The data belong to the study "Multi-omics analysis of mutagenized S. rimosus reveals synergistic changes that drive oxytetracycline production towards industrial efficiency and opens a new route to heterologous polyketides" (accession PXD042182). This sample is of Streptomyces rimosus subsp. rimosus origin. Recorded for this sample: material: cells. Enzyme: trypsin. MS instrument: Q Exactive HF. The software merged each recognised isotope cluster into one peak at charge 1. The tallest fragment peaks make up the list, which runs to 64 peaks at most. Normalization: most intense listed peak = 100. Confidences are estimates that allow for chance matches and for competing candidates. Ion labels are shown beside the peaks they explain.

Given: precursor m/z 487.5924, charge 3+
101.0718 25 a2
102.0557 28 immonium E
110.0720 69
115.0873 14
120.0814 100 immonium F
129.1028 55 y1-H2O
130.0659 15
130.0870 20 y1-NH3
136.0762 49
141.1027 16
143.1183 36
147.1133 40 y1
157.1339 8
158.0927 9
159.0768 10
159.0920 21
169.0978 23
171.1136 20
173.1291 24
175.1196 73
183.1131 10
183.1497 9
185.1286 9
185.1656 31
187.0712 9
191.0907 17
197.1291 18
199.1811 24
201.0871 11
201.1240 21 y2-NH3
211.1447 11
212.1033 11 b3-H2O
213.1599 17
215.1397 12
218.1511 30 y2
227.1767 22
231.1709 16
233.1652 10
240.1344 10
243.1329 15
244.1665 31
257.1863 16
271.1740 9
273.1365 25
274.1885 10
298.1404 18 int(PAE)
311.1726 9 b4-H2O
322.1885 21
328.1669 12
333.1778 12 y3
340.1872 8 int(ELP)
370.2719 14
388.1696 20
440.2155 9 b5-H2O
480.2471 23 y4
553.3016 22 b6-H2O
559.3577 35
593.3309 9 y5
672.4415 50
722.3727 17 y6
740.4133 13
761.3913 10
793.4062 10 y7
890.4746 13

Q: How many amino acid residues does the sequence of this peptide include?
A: Residues: 14.

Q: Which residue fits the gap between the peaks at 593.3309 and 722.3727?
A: The match is glutamate (E): gap 129.0418, residue mass 129.0426.

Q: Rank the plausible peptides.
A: AGTVELPAEIFDAK
Chance of being right: 99%
Next best: none close